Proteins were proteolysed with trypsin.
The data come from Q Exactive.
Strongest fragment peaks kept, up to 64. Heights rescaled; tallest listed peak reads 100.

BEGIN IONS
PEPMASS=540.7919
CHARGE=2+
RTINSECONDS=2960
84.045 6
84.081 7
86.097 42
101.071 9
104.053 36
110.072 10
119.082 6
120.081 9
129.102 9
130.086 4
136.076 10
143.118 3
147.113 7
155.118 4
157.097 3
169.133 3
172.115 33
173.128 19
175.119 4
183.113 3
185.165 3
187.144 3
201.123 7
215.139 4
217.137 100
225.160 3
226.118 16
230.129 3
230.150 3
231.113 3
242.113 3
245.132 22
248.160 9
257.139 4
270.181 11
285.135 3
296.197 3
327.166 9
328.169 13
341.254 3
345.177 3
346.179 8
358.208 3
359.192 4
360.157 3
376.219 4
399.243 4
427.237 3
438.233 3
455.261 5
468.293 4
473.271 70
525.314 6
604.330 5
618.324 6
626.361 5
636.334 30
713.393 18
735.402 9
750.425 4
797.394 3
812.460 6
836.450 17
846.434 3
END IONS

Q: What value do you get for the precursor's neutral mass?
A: By the relation M = (m/z − 1.00728) × 2, M is 1079.569 Da.

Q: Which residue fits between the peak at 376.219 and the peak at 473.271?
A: Measured gap 97.052 versus residue mass 97.053: a match to proline (P).

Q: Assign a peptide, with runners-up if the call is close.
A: MLTVYPQTK (firm)

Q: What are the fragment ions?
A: immonium Q-NH3 (84.045), immonium K-NH3 (84.081), immonium L/I (86.097), immonium Q (101.071), immonium M (104.053), y_1-H2O (129.102), y_1-NH3 (130.086), immonium Y (136.076), y_1 (147.113), int(TV-CO) (173.128), int(TV-H2O) (183.113), int(LT-CO) (187.144), int(TV) (201.123), int(LT) (215.139), a_2 (217.137), int(PQ) (226.118), y_2-H2O (230.150), b_2 (245.132), y_2 (248.160), int(PQT) (327.166), b_3-H2O (328.169), b_3 (346.179), y_3-H2O (358.208), y_3-NH3 (359.192), y_3 (376.219), b_4-H2O (427.237), y_4-H2O (455.261), y_4 (473.271), y_5-H2O (618.324), y_5 (636.334), y_6 (735.402), y_7 (836.450)